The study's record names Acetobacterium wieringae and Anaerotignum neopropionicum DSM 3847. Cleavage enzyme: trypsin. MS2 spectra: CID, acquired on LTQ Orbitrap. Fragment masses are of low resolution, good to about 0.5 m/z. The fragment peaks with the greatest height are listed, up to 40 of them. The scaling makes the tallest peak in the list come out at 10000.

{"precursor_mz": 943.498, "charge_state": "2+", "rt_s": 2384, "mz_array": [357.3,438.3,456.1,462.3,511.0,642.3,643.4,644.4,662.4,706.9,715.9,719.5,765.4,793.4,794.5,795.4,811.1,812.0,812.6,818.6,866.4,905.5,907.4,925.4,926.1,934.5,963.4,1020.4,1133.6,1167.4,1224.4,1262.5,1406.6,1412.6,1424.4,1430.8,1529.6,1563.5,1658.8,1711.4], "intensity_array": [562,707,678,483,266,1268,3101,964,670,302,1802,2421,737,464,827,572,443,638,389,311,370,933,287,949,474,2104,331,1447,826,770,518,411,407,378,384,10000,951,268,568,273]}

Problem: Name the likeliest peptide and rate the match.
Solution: QVEVPAEIDSVGSLGVMR
Match confidence: 0.90

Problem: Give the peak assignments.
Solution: 357.3 b_3 | 438.3 b_4-H2O | 456.1 b_4 | 462.3 y_4 | 511.0 y_10²⁺ | 662.4 y_6 | 706.9 y_14-H2O²⁺ | 715.9 y_14²⁺ | 719.5 y_7 | 765.4 y_15²⁺ | 818.6 y_8 | 866.4 b_8 | 905.5 y_9 | 934.5 p-H2O²⁺ | 963.4 b_9-H2O | 1020.4 y_10 | 1133.6 y_11 | 1167.4 b_11 | 1224.4 b_12 | 1262.5 y_12 | 1406.6 b_14-H2O | 1412.6 y_14-H2O | 1430.8 y_14 | 1529.6 y_15 | 1658.8 y_16